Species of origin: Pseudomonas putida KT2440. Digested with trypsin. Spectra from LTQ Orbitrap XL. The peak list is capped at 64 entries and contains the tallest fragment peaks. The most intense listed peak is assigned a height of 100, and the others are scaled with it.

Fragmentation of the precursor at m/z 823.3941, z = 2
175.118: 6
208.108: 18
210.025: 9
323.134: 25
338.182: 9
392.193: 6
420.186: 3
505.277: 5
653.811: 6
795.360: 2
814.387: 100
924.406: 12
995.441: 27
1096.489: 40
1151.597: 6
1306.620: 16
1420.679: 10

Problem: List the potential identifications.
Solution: QPNPLTAEQEAEYR, almost certain

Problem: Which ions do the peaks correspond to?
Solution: 175.12 (y1), 208.11 (b2-H2O), 323.13 (b3-NH3), 338.18 (y2), 420.19 (b4-NH3), 653.81 (y11++), 795.36 (y6), 814.39 (prec-H2O++), 924.41 (y7), 995.44 (y8), 1096.49 (y9), 1306.62 (y11), 1420.68 (y12)

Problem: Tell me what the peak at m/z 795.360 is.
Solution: It is y6 at m/z 795.360: the last 6 residues (QEAEYR), charge 1+.

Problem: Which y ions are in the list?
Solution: y1, y2, y6, y7, y8, y9, y11 and y12.

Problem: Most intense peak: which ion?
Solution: The signal at m/z 814.387 is annotated prec-H2O++: the whole peptide after loss of water.

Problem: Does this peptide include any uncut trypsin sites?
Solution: No missed cleavages.